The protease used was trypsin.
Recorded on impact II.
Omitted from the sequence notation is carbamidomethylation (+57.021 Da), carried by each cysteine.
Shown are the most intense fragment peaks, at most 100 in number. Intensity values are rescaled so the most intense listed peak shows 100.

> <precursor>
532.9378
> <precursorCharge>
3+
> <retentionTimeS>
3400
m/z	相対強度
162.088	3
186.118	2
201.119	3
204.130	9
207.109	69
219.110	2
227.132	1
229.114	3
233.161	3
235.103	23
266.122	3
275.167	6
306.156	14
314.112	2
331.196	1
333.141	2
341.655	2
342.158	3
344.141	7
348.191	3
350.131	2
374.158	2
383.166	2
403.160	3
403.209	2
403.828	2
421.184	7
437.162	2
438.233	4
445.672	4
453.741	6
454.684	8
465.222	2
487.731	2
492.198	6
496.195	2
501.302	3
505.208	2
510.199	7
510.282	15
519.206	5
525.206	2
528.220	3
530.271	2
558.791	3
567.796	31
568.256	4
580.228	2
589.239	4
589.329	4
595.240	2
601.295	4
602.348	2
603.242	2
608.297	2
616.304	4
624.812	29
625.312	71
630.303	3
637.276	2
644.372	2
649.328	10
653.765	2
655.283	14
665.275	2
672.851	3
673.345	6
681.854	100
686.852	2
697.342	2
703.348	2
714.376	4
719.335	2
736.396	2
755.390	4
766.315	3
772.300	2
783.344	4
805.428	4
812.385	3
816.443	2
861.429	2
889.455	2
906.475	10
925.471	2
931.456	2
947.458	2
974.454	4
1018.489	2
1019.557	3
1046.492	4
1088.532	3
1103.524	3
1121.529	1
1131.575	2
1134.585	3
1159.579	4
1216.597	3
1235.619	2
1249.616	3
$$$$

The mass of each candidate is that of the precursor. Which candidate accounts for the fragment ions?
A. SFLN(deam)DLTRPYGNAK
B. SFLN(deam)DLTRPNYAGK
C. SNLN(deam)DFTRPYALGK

Candidate B. Number of matched b and y ions: 14 for A, 19 for B and 4 for C.

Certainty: confident
Interpreted peaks:
y12^2	681.854
y11^2	625.312
a2	207.109
y10^2	567.796
b2	235.103
y9^2	510.282
y8	906.475
y6	649.328
y2	204.130
internal LN(deam)D	344.141
y3	275.167
y8^2	453.741
y12-NH3^2	673.345
y11-H2O^2	616.304
y13^2	755.390
b10	1159.579
y4	438.233
y7	805.428
y10	1134.585
b3	348.191
y9	1019.557
y12-H2O^2	672.851
y10-H2O^2	558.791
y11	1249.616
b8-NH3	931.456
y8-NH3	889.455
a10	1131.575
b12^2	697.342